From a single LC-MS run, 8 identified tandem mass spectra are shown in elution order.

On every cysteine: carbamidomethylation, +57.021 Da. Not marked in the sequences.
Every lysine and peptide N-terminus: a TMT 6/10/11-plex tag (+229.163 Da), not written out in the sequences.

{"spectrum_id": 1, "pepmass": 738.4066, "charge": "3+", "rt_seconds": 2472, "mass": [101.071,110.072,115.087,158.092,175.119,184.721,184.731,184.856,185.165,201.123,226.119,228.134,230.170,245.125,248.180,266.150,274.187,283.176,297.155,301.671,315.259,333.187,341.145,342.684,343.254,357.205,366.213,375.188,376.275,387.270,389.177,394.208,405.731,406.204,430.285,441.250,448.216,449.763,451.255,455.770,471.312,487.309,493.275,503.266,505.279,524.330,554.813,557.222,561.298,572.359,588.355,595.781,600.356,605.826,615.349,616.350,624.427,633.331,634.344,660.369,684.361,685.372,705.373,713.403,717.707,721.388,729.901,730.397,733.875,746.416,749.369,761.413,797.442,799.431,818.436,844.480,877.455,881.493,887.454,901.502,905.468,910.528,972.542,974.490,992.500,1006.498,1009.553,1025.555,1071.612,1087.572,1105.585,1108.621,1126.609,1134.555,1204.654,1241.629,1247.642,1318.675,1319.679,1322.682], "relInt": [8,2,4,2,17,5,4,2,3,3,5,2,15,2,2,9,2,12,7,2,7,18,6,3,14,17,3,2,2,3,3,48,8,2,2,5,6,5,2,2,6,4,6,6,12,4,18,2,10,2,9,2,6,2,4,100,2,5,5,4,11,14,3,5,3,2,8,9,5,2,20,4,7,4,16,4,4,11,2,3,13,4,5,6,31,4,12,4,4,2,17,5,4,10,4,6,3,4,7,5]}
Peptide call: ESGLPPAQVISSGTVLDSAR
Match probability: 99%
Modified residues: only the fixed ones
Calculated mass: 2212.1902 Da
Backbone bonds with an ion: 15 of 19
Residues whose order the peaks leave open: E1-G3, P6-A7, S18-A19
Annotated peaks: imm Q = 101.071, y1-NH3 = 158.092, y1 = 175.119, intact tag = 230.170, int(PPA) = 266.150, int(PAQ) = 297.155, y3 = 333.187, int(PPAQ) = 394.208, y4 = 448.216, int(PPAQV) = 493.275, b3 = 503.266, y5 = 561.298, a4 = 588.355, b4 = 616.350, y6 = 660.369, b5 = 713.403, y7 = 761.413, y16(2+) = 799.431, y8 = 818.436, b7 = 881.493, y9-H2O = 887.454, y9 = 905.468, y10-H2O = 974.490, y10 = 992.500, b8 = 1009.553, y11-H2O = 1087.572, y11 = 1105.585, b9 = 1108.621, y12 = 1204.654
Likely interfering peptide: IQEMLGAVGSSR, charge 2, m/z 738.91; its peaks: y4 = 406.204, b2 = 471.312, b3 = 600.356, y7 = 633.331, y8 = 746.416, b5 = 844.480, y9 = 877.455, b6 = 901.502, b7 = 972.542, y10 = 1006.498, b8 = 1071.612, y11 = 1134.555

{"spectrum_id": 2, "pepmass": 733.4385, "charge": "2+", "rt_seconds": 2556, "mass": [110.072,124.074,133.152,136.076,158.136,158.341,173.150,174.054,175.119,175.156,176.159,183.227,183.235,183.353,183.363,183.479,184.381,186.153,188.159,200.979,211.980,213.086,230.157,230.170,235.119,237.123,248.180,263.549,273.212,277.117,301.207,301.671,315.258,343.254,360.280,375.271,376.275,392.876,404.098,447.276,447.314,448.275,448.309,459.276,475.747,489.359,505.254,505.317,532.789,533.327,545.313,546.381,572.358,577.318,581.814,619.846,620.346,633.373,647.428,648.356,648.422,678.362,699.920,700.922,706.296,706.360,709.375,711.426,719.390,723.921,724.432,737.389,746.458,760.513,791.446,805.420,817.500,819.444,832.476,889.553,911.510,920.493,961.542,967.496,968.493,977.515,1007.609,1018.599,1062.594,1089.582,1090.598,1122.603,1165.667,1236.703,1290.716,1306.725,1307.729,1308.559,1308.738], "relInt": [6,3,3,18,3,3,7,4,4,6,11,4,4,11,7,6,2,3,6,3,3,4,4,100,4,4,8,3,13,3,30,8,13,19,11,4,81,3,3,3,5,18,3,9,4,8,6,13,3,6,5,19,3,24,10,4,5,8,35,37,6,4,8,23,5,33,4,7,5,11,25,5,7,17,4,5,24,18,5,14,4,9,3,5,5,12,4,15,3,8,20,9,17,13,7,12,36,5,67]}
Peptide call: AFEEITGIK
Match probability: 99%
Modified residues: only the fixed ones
Calculated mass: 1464.8594 Da
Backbone bonds with an ion: 8 of 8
Residues whose order the peaks leave open: none
Annotated peaks: intact tag = 230.170, a1 = 273.212, b1 = 301.207, y1 = 376.275, b2 = 448.275, y2 = 489.359, y3 = 546.381, b3 = 577.318, y4 = 647.428, a4 = 678.362, b4 = 706.360, parent-H2O(2+) = 724.432, y5 = 760.513, a5 = 791.446, b5 = 819.444, y6 = 889.553, b6 = 920.493, b7 = 977.515, y7 = 1018.599, b8 = 1090.598, y8 = 1165.667

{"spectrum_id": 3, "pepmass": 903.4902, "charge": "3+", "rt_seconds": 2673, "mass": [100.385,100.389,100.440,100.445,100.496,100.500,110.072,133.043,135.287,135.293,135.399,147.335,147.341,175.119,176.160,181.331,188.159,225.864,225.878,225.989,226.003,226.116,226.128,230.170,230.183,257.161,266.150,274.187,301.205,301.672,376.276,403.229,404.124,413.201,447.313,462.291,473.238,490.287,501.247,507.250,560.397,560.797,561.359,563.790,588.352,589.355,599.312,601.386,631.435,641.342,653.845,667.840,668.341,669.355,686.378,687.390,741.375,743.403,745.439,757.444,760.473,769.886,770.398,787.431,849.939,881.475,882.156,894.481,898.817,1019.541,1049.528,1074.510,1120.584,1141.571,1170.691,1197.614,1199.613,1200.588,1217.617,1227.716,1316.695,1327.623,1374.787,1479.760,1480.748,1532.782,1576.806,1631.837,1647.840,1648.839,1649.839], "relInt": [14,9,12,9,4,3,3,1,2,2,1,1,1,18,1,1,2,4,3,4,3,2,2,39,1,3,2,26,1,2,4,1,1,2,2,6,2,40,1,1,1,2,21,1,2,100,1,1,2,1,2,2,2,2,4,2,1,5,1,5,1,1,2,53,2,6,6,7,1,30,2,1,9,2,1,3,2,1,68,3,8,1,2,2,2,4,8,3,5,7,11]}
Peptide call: EM(+15.99)HIEQLAHFGPAEIEAIAK
Match probability: 90%
Modified residues: oxidation on M2
Calculated mass: 2707.4409 Da
Backbone bonds with an ion: 11 of 19
Residues whose order the peaks leave open: E1-Q6, P12-I15
Annotated peaks: imm H = 110.072, intact tag = 230.170, y1 = 376.276, y2 = 447.313, b6(2+) = 507.250, y3 = 560.397, b7(2+) = 563.790, b8(2+) = 599.312, y4 = 631.435, b9(2+) = 667.840, b9(2+) 13C = 668.341, b10(2+) = 741.375, y5 = 760.473, b11(2+) = 769.886, parent-CH4SO(3+) = 882.156, y9 = 1170.691, b8 = 1197.614, y10 = 1227.716, y11 = 1374.787

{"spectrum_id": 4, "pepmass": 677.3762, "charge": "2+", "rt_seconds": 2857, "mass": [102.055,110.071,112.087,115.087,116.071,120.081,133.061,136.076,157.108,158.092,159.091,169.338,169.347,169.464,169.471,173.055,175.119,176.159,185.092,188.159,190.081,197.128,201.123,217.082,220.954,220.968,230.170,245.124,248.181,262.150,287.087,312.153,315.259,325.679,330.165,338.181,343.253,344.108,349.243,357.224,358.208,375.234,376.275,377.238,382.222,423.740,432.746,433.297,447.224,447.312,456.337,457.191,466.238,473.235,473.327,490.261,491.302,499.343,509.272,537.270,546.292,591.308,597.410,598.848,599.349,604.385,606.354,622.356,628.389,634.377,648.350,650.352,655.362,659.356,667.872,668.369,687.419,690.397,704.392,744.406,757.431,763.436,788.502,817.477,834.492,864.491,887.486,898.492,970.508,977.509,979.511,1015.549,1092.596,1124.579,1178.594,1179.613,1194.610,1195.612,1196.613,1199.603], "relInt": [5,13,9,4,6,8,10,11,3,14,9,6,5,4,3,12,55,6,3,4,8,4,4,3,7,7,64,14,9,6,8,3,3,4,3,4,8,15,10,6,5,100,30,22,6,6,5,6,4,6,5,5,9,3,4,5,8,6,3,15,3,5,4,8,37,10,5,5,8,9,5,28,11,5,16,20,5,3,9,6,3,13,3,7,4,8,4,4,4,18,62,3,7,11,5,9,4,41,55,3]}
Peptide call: FCIITDLSR
Match probability: 99%
Modified residues: only the fixed ones
Calculated mass: 1352.7325 Da
Backbone bonds with an ion: 8 of 8
Residues whose order the peaks leave open: none
Annotated peaks: imm R-NH3 = 112.087, imm F = 120.081, y1-H2O = 157.108, y1-NH3 = 158.092, y1 = 175.119, int(LS) = 201.123, int(TD) = 217.082, intact tag = 230.170, y2-NH3 = 245.124, y2 = 262.150, int(ITD-H2O) = 312.153, int(ITD) = 330.165, a1 = 349.243, y3-H2O = 357.224, y3-NH3 = 358.208, y3 = 375.234, b1 = 377.238, y4-NH3 = 473.235, y4 = 490.261, a2 = 509.272, b2 = 537.270, y5 = 591.308, a3 = 622.356, b3 = 650.352, parent-H2O(2+) = 668.369, y6 = 704.392, b4 = 763.436, y7 = 817.477, b5 = 864.491, y8 = 977.509, b6 = 979.511, b7 = 1092.596

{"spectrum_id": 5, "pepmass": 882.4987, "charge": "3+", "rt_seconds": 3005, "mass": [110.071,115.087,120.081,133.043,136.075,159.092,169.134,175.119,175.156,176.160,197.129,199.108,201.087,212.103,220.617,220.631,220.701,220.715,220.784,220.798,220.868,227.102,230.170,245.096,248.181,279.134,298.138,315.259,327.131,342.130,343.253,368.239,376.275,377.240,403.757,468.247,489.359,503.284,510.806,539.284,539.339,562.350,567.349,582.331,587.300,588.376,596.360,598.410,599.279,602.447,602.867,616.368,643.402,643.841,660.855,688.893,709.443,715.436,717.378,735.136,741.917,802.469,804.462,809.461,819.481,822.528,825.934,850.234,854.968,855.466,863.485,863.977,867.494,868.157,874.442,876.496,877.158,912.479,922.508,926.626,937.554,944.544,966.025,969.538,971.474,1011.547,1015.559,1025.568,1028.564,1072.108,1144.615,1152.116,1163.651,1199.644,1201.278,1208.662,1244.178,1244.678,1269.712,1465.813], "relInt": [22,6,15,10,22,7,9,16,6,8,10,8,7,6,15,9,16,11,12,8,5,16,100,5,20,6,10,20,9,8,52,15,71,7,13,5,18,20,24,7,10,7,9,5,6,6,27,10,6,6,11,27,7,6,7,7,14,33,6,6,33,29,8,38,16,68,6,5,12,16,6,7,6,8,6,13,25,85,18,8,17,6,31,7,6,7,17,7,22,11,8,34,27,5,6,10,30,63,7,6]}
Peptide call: LCLVSPELQGRPEDILGYK
Match probability: 99%
Modified residues: only the fixed ones
Calculated mass: 2644.4664 Da
Backbone bonds with an ion: 14 of 18
Residues whose order the peaks leave open: P6-E7, L8-Q9, G10-R11, P12-E13
Annotated peaks: imm C(cam) = 133.043, imm Y = 136.075, int(PE-CO) = 199.108, int(PE) = 227.102, intact tag = 230.170, a1 = 315.259, int(PED) = 342.130, b1 = 343.253, y1 = 376.275, int(PELQ) = 468.247, b2 = 503.284, y2 = 539.339, y8(2+) = 582.331, a3 = 588.376, y3 = 596.360, b3 = 616.368, y10(2+) = 688.893, y4 = 709.443, b4 = 715.436, b11(2+) = 741.917, b5 = 802.469, y12(2+) = 809.461, y5 = 822.528, b13(2+) = 854.968, b13(2+) 13C = 855.466, parent-H2O(3+) = 876.496, b14(2+) = 912.479, y14(2+) = 922.508, y6 = 937.554, y15(2+) = 966.025, y16(2+) = 1015.559, b16(2+) = 1025.568, b7 = 1028.564, y17(2+) = 1072.108, y18(2+) = 1152.116, y8 = 1163.651, b9 = 1269.712, b11-NH3 = 1465.813

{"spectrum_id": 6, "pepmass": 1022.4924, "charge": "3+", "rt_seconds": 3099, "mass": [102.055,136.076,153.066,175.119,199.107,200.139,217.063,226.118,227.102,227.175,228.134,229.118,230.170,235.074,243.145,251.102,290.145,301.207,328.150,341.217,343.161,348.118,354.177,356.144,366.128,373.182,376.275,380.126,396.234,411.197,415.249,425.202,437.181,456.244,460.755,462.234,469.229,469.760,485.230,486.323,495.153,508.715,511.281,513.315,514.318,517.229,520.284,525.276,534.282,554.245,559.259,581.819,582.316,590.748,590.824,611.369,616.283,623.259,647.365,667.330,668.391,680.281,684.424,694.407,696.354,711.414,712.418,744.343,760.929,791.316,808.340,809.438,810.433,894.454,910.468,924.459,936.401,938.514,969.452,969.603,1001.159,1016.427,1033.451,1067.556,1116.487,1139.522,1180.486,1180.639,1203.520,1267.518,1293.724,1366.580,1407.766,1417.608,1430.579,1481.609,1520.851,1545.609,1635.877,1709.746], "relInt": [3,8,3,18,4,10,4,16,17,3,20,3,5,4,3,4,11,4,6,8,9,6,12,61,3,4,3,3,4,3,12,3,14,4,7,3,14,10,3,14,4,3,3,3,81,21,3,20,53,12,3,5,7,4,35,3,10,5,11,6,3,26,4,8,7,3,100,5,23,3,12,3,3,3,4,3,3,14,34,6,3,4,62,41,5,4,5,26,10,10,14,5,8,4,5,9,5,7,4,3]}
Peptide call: ANVPTPEELLNIDYSM(+15.99)PQQGWM(+15.99)DR
Match probability: 99%
Modified residues: oxidation on M16 and oxidation on M22
Calculated mass: 3064.4473 Da
Backbone bonds with an ion: 22 of 23
Residues whose order the peaks leave open: P6-E7
Annotated peaks: imm E = 102.055, imm Y = 136.076, y1 = 175.119, int(PT) = 199.107, int(LN-CO) = 200.139, int(SM(+15.99)-H2O) = 217.063, int(PQ) = 226.118, int(PE) = 227.102, int(LL) = 227.175, int(LN) = 228.134, int(ID) = 229.118, intact tag = 230.170, int(SM(+15.99)) = 235.074, int(YS) = 251.102, y2 = 290.145, b1 = 301.207, int(TPE) = 328.150, int(LLN) = 341.217, int(NID) = 343.161, int(DYS-H2O) = 348.118, int(PQQ) = 354.177, int(PEE) = 356.144, int(DYS) = 366.128, y3-CH4SO = 373.182, int(PQQG) = 411.197, b2 = 415.249, int(PTPE) = 425.202, y3 = 437.181, int(LNID) = 456.244, int(PEEL) = 469.229, y8-CH4SO(2+) = 485.230, a3 = 486.323, y8-NH3(2+) = 508.715, b3 = 514.318, y8(2+) = 517.229, int(PTPEE) = 554.245, y4-CH4SO = 559.259, int(PEELL) = 582.316, y9(2+) = 590.748, b4 = 611.369, y5-CH4SO = 616.283, y4 = 623.259, int(PTPEEL) = 667.330, y5 = 680.281, a5 = 684.424, b5-H2O = 694.407, int(PEELLN) = 696.354, b5 = 712.418, y6-CH4SO = 744.343, y6-NH3 = 791.316, y6 = 808.340, y7 = 936.401, b7 = 938.514, y8-CH4SO = 969.452, parent-CH4SO(3+) = 1001.159, y8-NH3 = 1016.427, y8 = 1033.451, b8 = 1067.556, y9-CH4SO = 1116.487, y9 = 1180.486, b9 = 1180.639, y10-CH4SO = 1203.520, y10 = 1267.518, b10 = 1293.724, y11-CH4SO = 1366.580, b11 = 1407.766, y11 = 1430.579, y12-CH4SO = 1481.609, b12 = 1520.851, y12 = 1545.609, b13 = 1635.877

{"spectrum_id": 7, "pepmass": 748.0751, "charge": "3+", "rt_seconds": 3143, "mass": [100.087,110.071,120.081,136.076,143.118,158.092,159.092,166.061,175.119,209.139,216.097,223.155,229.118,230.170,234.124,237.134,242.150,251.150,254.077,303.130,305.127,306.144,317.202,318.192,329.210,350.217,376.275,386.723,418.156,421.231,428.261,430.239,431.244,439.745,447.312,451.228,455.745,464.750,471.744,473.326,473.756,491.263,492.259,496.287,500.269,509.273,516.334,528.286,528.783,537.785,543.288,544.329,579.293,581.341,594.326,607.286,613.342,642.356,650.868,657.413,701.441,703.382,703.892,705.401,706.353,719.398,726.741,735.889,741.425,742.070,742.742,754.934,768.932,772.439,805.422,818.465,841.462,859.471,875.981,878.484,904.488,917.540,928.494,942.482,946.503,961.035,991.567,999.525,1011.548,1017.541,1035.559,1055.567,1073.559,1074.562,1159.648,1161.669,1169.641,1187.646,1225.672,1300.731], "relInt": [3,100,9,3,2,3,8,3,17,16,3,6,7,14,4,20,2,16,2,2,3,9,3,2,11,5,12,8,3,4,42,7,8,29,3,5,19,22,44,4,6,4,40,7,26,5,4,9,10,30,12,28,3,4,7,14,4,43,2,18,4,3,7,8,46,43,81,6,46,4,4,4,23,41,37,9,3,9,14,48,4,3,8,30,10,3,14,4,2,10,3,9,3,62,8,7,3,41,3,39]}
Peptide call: SNILDSSAGLLHVVDGLM(+15.99)R
Match probability: 99%
Modified residues: oxidation on M18
Calculated mass: 2241.1990 Da
Backbone bonds with an ion: 18 of 18
Residues whose order the peaks leave open: none
Annotated peaks: imm H = 110.071, y1-NH3 = 158.092, y1 = 175.119, int(HV-CO) = 209.139, int(SAG) = 216.097, int(LH-CO) = 223.155, int(LD) = 229.118, intact tag = 230.170, int(HV) = 237.134, int(AGL) = 242.150, int(LH) = 251.150, int(SSAG) = 303.130, y2-NH3 = 305.127, b1 = 317.202, int(LHV) = 350.217, y4-CH4SO = 428.261, b2 = 431.244, y8-CH4SO(2+) = 439.745, int(HVVD) = 451.228, y8(2+) = 471.744, y4 = 492.259, y9-CH4SO(2+) = 496.287, a3 = 516.334, y9(2+) = 528.286, y9(2+) 13C = 528.783, y5-CH4SO = 543.288, b3 = 544.329, y11-CH4SO(2+) = 581.341, y5 = 607.286, y11(2+) = 613.342, y6-CH4SO = 642.356, b4 = 657.413, y14-CH4SO(2+) = 703.892, y6 = 706.353, b12(2+) = 719.398, parent-CH4SO(3+) = 726.741, y14(2+) = 735.889, y7-CH4SO = 741.425, parent-H2O(3+) = 742.070, b13(2+) = 768.932, b5 = 772.439, y7 = 805.422, b14(2+) = 818.465, b6-H2O = 841.462, b6 = 859.471, b15(2+) = 875.981, y8-CH4SO = 878.484, b16(2+) = 904.488, b7-H2O = 928.494, y8 = 942.482, b7 = 946.503, b17(2+) = 961.035, y9-CH4SO = 991.567, b8-H2O = 999.525, b8 = 1017.541, y9 = 1055.567, b9 = 1074.562, a10 = 1159.648, y11-CH4SO = 1161.669, b10-H2O = 1169.641, b10 = 1187.646, y11 = 1225.672, b11 = 1300.731

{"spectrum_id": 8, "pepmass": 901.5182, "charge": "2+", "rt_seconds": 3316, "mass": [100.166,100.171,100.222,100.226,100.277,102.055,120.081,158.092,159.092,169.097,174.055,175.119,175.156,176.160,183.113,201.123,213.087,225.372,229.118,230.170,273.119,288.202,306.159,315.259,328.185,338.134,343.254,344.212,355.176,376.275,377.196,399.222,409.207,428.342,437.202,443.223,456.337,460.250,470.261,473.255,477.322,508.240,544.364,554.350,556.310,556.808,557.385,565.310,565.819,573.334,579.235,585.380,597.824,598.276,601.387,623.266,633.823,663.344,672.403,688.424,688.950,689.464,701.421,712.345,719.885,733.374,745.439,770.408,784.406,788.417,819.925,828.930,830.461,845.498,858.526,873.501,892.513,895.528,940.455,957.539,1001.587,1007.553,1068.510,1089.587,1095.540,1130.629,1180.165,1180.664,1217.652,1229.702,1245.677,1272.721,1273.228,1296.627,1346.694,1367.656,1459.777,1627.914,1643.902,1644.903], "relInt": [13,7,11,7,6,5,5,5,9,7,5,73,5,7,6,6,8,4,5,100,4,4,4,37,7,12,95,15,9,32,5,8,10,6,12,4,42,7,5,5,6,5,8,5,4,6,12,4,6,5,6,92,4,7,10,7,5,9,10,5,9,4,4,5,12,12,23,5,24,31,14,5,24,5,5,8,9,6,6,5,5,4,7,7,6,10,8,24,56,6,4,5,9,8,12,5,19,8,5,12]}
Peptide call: LLEPYGVEVLGLDR
Match probability: 99%
Modified residues: only the fixed ones
Calculated mass: 1801.0188 Da
Backbone bonds with an ion: 9 of 13
Residues whose order the peaks leave open: P4-Y5, G6-V7, G11-D13
Annotated peaks: imm E = 102.055, y1-NH3 = 158.092, y1 = 175.119, int(VE-CO) = 201.123, int(VE) = 229.118, intact tag = 230.170, y2-NH3 = 273.119, a1 = 315.259, int(VEV) = 328.185, b1 = 343.254, int(EVLG) = 399.222, a2 = 428.342, y4-NH3 = 443.223, b2 = 456.337, y4 = 460.250, y5-NH3 = 556.310, a3 = 557.385, y5 = 573.334, b3 = 585.380, y6 = 672.403, b5 = 845.498, parent-H2O(2+) = 892.513, y9 = 957.539, b7 = 1001.587, b8 = 1130.629, y11 = 1217.652, b9 = 1229.702, y12 = 1346.694, y13 = 1459.777, b13 = 1627.914

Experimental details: The sample was obtained from Oceanidesulfovibrio marinus. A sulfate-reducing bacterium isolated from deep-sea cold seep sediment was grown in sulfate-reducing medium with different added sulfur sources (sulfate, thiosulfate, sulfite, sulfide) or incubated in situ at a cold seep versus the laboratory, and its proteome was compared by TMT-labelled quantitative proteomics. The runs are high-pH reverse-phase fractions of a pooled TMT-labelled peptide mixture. Conditions of this sample: run type: fraction series; strain: CS1; material: cells. Digestion protease: trypsin. Instrument: Q Exactive Plus, HCD.